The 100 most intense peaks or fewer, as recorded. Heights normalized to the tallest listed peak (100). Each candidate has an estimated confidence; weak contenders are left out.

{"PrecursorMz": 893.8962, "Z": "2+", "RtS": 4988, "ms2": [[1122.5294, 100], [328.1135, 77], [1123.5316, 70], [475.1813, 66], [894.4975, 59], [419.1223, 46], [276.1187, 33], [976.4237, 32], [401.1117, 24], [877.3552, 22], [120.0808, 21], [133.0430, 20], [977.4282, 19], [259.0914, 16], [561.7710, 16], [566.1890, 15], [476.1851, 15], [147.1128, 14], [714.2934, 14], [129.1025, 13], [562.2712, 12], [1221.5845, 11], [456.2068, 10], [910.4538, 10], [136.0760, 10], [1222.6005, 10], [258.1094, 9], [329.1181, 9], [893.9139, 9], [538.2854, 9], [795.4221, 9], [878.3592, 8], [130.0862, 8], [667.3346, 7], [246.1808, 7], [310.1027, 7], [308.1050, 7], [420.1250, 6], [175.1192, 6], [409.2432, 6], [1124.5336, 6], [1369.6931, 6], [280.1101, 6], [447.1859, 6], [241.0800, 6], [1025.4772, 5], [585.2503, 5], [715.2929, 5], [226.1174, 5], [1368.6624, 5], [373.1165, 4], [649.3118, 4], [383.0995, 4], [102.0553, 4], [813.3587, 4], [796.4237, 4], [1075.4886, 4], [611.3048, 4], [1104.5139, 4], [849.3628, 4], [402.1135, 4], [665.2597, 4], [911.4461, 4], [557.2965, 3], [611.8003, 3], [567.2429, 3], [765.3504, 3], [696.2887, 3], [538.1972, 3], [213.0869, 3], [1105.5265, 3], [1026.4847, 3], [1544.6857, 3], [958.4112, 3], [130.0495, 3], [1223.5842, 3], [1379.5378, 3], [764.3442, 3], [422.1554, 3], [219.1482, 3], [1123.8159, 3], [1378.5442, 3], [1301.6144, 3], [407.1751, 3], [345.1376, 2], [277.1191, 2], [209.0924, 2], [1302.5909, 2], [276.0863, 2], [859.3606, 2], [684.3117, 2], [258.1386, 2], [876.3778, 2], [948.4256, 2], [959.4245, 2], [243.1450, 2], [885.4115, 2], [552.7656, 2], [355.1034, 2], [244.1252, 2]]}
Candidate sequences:
#1 [Formyl]-TEC[Carbamidomethyl]FVPDDKEEYVK [80%]
#2 T[Formyl]EC[Carbamidomethyl]FVPDDKEEYVK [5%]
Localization is not certain.
Protein: Myosin-6 (Myh6, Q02566); Taxon: Mus musculus
Marked peaks, assuming the first: 102.0553 = a1, 120.0808 = imm F, 129.1025 = y1-18, 130.0495 = b1, 130.0862 = y1-17, 133.0430 = imm C(cam), 136.0760 = imm Y, 147.1128 = y1, 213.0869 = int. PD, 241.0800 = b2-18, 246.1808 = y2, 259.0914 = b2, 280.1101 = int. C[Carbamidomethyl]F-28, 308.1050 = int. C[Carbamidomethyl]F, 328.1135 = int. PDD, 329.1181 = int. PDD isotope, 401.1117 = b3-18, 402.1135 = b3-18 isotope, 407.1751 = int. C[Carbamidomethyl]FV, 409.2432 = y3, 419.1223 = b3, 420.1250 = b3 isotope, 422.1554 = int. EEY, 456.2068 = int. PDDK, 538.1972 = a4, 538.2854 = y4, 552.7656 = y9-18^2+, 561.7710 = y9^2+, 562.2712 = y9^2+ isotope, 566.1890 = b4, 585.2503 = int. PDDKE, 611.3048 = y10^2+, 649.3118 = y5-18, 665.2597 = b5, 667.3346 = y5, 714.2934 = int. PDDKEE, 715.2929 = int. PDDKEE isotope, 795.4221 = y6, 796.4237 = y6 isotope, 910.4538 = y7, 1025.4772 = y8, 1026.4847 = y8 isotope, 1104.5139 = y9-18, 1105.5265 = y9-18 isotope, 1122.5294 = y9, 1123.5316 = y9 isotope, 1124.5336 = y9 2nd isotope, 1221.5845 = y10, 1368.6624 = y11, 1378.5442 = b11, 1379.5378 = b11 isotope

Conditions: In terms of species, the sample is from Mus musculus. Sample details: genotype: wild type; material: heart; extract: integral membrane fraction (carbonate-extracted); time: adult. Proteins were proteolysed with trypsin.